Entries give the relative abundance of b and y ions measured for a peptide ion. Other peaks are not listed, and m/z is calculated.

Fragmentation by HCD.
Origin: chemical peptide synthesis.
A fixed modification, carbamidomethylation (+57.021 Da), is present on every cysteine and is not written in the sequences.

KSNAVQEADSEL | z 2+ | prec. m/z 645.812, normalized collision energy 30
132.102 65 (y1)
216.134 5 (b2)
261.145 17 (y2)
314.674 7 (b6^2)
348.177 18 (y3)
379.196 20 (b7^2)
401.214 26 (b4)
414.714 13 (b8^2)
463.203 8 (y4)
472.228 13 (b9^2)
500.283 100 (b5)
515.744 24 (b10^2)
534.241 6 (y5)
580.265 5 (b11^2)
628.341 52 (b6)
663.283 6 (y6)
757.384 57 (b7)
791.342 16 (y7)
828.421 48 (b8)
890.410 2 (y8)
943.448 84 (b9)
1030.480 51 (b10)
1159.523 47 (b11)

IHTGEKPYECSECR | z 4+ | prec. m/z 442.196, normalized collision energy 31
175.119 23 (y1)
251.150 64 (b2)
276.116 2 (y4^2)
333.682 2 (b6^2)
335.150 100 (y2)
352.198 10 (b3)
409.219 3 (b4)
463.740 21 (b8^2)
464.192 47 (y3)
528.261 19 (b9^2)
538.262 13 (b5)
551.224 41 (y4)
608.277 6 (b10^2)
666.357 4 (b6)
711.255 9 (y5)

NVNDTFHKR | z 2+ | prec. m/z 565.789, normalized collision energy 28
175.119 16 (y1)
214.119 28 (b2)
303.214 8 (y2)
328.162 3 (b3)
344.698 3 (y5^2)
402.212 2 (y6^2)
440.273 10 (y3)
443.188 5 (b4)
459.233 47 (y7^2)
508.767 25 (y8^2)
544.236 3 (b5)
587.341 10 (y4)
688.389 22 (y5)
691.305 1 (b6)
803.416 21 (y6)
828.363 4 (b7)
917.459 100 (y7)
956.458 8 (b8)
1016.527 1 (y8)

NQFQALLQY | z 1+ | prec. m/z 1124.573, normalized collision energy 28
243.109 47 (b2)
310.140 9 (y2)
390.177 33 (b3)
423.224 6 (y3)
518.236 32 (b4)
536.308 3 (y4)
589.273 100 (b5)
607.345 4 (y5)
702.357 74 (b6)
735.404 5 (y6)
815.441 35 (b7)
882.472 3 (y7)
943.500 9 (b8)

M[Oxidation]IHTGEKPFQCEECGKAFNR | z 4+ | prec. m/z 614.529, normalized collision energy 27
261.127 12 (b2)
398.186 21 (b3)
426.711 27 (y7^2)
436.230 22 (y3)
491.232 13 (y8^2)
499.233 9 (b4)
507.267 45 (y4)
529.260 13 (b9^2)
548.242 52 (y13^3)
635.769 24 (y10^2)
652.961 23 (y16^3)
673.305 12 (b11^2)
673.962 11 (b17^3)
685.297 16 (b6)
686.644 74 (y17^3)
699.798 17 (y11^2)
732.330 100 (y18^3)
802.348 16 (b13^2)
813.392 18 (b7)
821.859 29 (y13^2)

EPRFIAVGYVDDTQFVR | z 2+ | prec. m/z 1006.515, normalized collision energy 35
175.119 12 (y1)
274.187 2 (y2)
383.204 2 (b3)
421.256 1 (y3)
530.272 1 (b4)
549.314 2 (y4)
643.356 1 (b5)
650.362 26 (y5)
714.393 1 (b6)
732.362 1 (b13^2)
765.389 13 (y6)
813.462 2 (b7)
870.483 1 (b8)
880.416 2 (y7)
893.468 4 (y15^2)
941.994 100 (y16^2)
979.484 2 (y8)
1033.547 2 (b9)
1132.615 1 (b10)
1142.548 1 (y9)
1199.569 10 (y10)
1247.642 4 (b11)
1298.638 4 (y11)
1362.669 6 (b12)
1369.675 6 (y12)
1463.717 1 (b13)
1482.759 3 (y13)
1629.827 3 (y14)
1738.844 1 (b15)
1837.912 1 (b16)